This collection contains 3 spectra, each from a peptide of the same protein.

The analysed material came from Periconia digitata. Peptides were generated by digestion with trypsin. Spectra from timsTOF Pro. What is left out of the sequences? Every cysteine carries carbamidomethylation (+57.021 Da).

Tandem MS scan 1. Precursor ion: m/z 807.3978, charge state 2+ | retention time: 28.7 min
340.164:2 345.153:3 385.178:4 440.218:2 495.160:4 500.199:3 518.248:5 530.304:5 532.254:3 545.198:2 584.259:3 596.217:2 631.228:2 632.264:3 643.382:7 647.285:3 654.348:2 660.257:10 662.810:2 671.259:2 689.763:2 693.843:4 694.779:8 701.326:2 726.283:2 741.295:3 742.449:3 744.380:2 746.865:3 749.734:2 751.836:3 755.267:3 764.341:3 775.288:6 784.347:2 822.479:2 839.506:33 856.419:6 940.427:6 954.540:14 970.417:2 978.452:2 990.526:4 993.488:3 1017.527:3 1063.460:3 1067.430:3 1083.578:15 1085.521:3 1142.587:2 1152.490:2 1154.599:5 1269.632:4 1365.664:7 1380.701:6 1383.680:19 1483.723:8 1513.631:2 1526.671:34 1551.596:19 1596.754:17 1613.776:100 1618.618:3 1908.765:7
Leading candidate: MVNDAEDPVLNQIR [very high]
Peaks accounted for:
340.164 2 unknown
345.153 3 b_3
385.178 4 unknown
440.218 2 unknown
495.160 4 unknown
500.199 3 unknown
518.248 5 unknown
530.304 5 y_4
532.254 3 unknown
545.198 2 unknown
584.259 3 unknown
596.217 2 unknown
631.228 2 unknown
632.264 3 a_6
643.382 7 y_5
647.285 3 unknown
654.348 2 unknown
660.257 10 b_6
662.810 2 unknown
671.259 2 unknown
689.763 2 unknown
693.843 4 unknown
694.779 8 unknown
701.326 2 unknown
726.283 2 unknown
741.295 3 unknown
742.449 3 y_6
744.380 2 unknown
746.865 3 unknown
749.734 2 unknown
751.836 3 unknown
755.267 3 unknown
764.341 3 unknown
775.288 6 b_7
784.347 2 unknown
822.479 2 y_7-NH3
839.506 33 y_7
856.419 6 unknown
940.427 6 unknown
954.540 14 y_8
970.417 2 unknown
978.452 2 unknown
990.526 4 unknown
993.488 3 unknown
1017.527 3 unknown
1063.460 3 unknown
1067.430 3 unknown
1083.578 15 y_9
1085.521 3 unknown
1142.587 2 unknown
1152.490 2 unknown
1154.599 5 y_10
1269.632 4 y_11
1365.664 7 y_12-H2O
1380.701 6 unknown
1383.680 19 y_12
1483.723 8 unknown
1513.631 2 unknown
1526.671 34 unknown
1551.596 19 unknown
1596.754 17 unknown
1613.776 100 p
1618.618 3 unknown
1908.765 7 unknown

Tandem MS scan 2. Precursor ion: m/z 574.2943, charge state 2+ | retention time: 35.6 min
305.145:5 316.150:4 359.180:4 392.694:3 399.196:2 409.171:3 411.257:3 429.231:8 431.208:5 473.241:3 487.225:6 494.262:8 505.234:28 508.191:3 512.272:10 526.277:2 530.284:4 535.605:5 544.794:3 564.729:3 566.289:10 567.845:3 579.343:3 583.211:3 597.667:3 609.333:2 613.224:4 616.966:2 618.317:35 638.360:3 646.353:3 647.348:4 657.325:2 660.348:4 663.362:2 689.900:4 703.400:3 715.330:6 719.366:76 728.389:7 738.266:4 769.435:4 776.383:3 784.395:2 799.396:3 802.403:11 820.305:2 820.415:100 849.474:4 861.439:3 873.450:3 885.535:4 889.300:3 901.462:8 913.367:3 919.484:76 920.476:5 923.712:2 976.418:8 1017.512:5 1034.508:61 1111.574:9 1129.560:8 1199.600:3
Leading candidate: IDVTTIFTTH [very high]
Peaks accounted for:
305.145 5 unknown
316.150 4 internal DVT
359.180 4 unknown
392.694 3 unknown
399.196 2 unknown
409.171 3 unknown
411.257 3 unknown
429.231 8 b_4
431.208 5 unknown
473.241 3 unknown
487.225 6 y_4-H2O
494.262 8 unknown
505.234 28 y_4
508.191 3 unknown
512.272 10 b_5-H2O
526.277 2 unknown
530.284 4 b_5
535.605 5 unknown
544.794 3 unknown
564.729 3 unknown
566.289 10 unknown
567.845 3 unknown
579.343 3 unknown
583.211 3 unknown
597.667 3 unknown
609.333 2 unknown
613.224 4 unknown
616.966 2 unknown
618.317 35 y_5
638.360 3 unknown
646.353 3 unknown
647.348 4 unknown
657.325 2 unknown
660.348 4 unknown
663.362 2 unknown
689.900 4 unknown
703.400 3 unknown
715.330 6 unknown
719.366 76 y_6
728.389 7 unknown
738.266 4 unknown
769.435 4 unknown
776.383 3 unknown
784.395 2 unknown
799.396 3 unknown
802.403 11 y_7-H2O
820.305 2 unknown
820.415 100 y_7
849.474 4 unknown
861.439 3 unknown
873.450 3 unknown
885.535 4 unknown
889.300 3 unknown
901.462 8 y_8-H2O
913.367 3 unknown
919.484 76 y_8
920.476 5 unknown
923.712 2 unknown
976.418 8 unknown
1017.512 5 unknown
1034.508 61 y_9
1111.574 9 unknown
1129.560 8 unknown
1199.600 3 unknown

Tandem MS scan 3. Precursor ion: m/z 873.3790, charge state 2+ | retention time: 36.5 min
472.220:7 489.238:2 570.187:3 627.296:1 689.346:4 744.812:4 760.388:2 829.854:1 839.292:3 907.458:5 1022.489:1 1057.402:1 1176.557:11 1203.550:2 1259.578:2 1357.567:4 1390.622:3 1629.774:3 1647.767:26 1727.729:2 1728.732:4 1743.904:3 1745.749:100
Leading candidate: SGLMT(ph)PGDFASLQEGR [very high]
Peaks accounted for:
472.220 7 b_5-H3PO4
489.238 2 y_4
570.187 3 b_5
627.296 1 unknown
689.346 4 y_6
744.812 4 y_13²⁺
760.388 2 y_7
829.854 1 y_15²⁺
839.292 3 b_8
907.458 5 y_8
1022.489 1 y_9
1057.402 1 b_10
1176.557 11 y_11
1203.550 2 unknown
1259.578 2 y_12-H3PO4
1357.567 4 y_12
1390.622 3 y_13-H3PO4
1629.774 3 unknown
1647.767 26 unknown
1727.729 2 unknown
1728.732 4 unknown
1743.904 3 unknown
1745.749 100 p

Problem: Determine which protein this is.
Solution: Glycogen [starch] synthase (PDIGIT_LOCUS2589, A0A9W4U5D1).

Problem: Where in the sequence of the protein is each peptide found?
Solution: IDVTTIFTTH (179-188), MVNDAEDPVLNQIR (435-448), SGLMTPGDFASLQEGR (638-653).

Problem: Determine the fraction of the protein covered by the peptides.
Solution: The peptides include 40 of the 701 residues of the protein (6%).